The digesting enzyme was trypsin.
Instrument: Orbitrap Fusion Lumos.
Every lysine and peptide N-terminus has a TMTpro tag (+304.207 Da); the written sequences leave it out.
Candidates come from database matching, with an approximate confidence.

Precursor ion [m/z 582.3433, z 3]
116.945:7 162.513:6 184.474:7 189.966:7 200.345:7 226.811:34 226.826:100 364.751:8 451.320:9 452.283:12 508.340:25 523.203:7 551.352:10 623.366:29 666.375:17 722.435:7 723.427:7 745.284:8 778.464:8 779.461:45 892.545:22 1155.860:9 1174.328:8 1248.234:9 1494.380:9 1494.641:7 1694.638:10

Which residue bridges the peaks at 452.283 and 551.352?
Observed difference: 99.069. Matching residue: valine (V). Residue mass: 99.068.

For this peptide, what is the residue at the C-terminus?
Lysine, written K.

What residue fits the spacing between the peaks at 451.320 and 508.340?
The spacing comes out at 57.020. That corresponds to glycine (G), residue mass 57.021.

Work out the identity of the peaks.
451.320 = y1 +K; 508.340 = y2 +G; 623.366 = y3 +D; 722.435 = y4 +V; 452.283 = b1 +F; 551.352 = b2 +V; 666.375 = b3 +N[Deamidated]; 779.461 = b4 +I; 892.545 = b5 +L

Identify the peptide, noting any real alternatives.
FVN[Deamidated]ILMVDGK 0.99

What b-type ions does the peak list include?
b1, b2, b3, b4 and b5.

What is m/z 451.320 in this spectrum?
For m/z 451.320, the assignment is y1: the last residue (K), charge 1+.

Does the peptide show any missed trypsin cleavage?
Missed cleavages: none.

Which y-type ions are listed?
y1, y2, y3 and y4.